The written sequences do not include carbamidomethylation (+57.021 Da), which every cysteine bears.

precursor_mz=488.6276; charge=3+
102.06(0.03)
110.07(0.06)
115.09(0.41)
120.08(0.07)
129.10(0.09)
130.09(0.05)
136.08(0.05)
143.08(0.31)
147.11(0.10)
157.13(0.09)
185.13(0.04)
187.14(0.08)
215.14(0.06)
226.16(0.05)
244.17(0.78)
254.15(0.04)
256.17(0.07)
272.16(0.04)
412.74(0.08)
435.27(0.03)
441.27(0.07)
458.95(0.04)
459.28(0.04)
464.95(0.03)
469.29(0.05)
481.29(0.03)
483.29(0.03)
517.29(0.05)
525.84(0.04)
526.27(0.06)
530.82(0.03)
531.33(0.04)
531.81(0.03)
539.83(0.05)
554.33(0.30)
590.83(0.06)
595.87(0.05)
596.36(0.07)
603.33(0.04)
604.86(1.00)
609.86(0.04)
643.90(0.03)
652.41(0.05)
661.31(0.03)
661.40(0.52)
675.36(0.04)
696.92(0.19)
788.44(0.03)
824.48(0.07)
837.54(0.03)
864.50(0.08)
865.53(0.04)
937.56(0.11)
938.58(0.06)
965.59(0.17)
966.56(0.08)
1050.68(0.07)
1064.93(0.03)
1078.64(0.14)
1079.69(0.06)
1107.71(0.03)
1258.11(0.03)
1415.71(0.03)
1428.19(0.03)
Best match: AALTGLLHRTSVPK, probability 0.99
Mods: none | Calculated monoisotopic mass: 1462.8620 Da | Precursor mass error: -0.7 ppm | Cleavages seen: 8 of 13 | Protein: Trifunctional enzyme subunit beta, mitochondrial (HADHB, P55084) | Residues: 82-95 | Taxon: Homo sapiens | Observed mass: 1462.861 Da | Order not fixed by the main ion series: G5-L6, H8-V12
Peak annotations:
102.06(0.03) = unknown
110.07(0.06) = immonium H
115.09(0.41) = a2
120.08(0.07) = unknown
129.10(0.09) = y1-H2O
130.09(0.05) = y1-NH3
136.08(0.05) = unknown
143.08(0.31) = b2
147.11(0.10) = y1
157.13(0.09) = AL-CO internal
185.13(0.04) = AL internal
187.14(0.08) = LT-CO internal
215.14(0.06) = LT internal
226.16(0.05) = y2-H2O
244.17(0.78) = y2
254.15(0.04) = LTG-H2O internal
256.17(0.07) = b3
272.16(0.04) = LTG internal
412.74(0.08) = y7++
435.27(0.03) = unknown
441.27(0.07) = unknown
458.95(0.04) = unknown
459.28(0.04) = unknown
464.95(0.03) = unknown
469.29(0.05) = unknown
481.29(0.03) = unknown
483.29(0.03) = unknown
517.29(0.05) = unknown
525.84(0.04) = unknown
526.27(0.06) = unknown
530.82(0.03) = unknown
531.33(0.04) = unknown
531.81(0.03) = unknown
539.83(0.05) = unknown
554.33(0.30) = y10++
590.83(0.06) = unknown
595.87(0.05) = unknown
596.36(0.07) = unknown
603.33(0.04) = unknown
604.86(1.00) = y11++
609.86(0.04) = unknown
643.90(0.03) = unknown
652.41(0.05) = unknown
661.31(0.03) = unknown
661.40(0.52) = y12++
675.36(0.04) = unknown
696.92(0.19) = y13++
788.44(0.03) = unknown
824.48(0.07) = y7
837.54(0.03) = unknown
864.50(0.08) = unknown
865.53(0.04) = unknown
937.56(0.11) = y8
938.58(0.06) = unknown
965.59(0.17) = unknown
966.56(0.08) = unknown
1050.68(0.07) = unknown
1064.93(0.03) = unknown
1078.64(0.14) = unknown
1079.69(0.06) = unknown
1107.71(0.03) = unknown
1258.11(0.03) = unknown
1415.71(0.03) = unknown
1428.19(0.03) = unknown

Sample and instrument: The biological material was derived from Homo sapiens. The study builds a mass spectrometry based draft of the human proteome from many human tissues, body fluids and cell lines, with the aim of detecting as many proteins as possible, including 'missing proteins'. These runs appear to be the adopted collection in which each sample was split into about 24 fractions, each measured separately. Proteolysis was carried out with trypsin. Peptides were fragmented with HCD.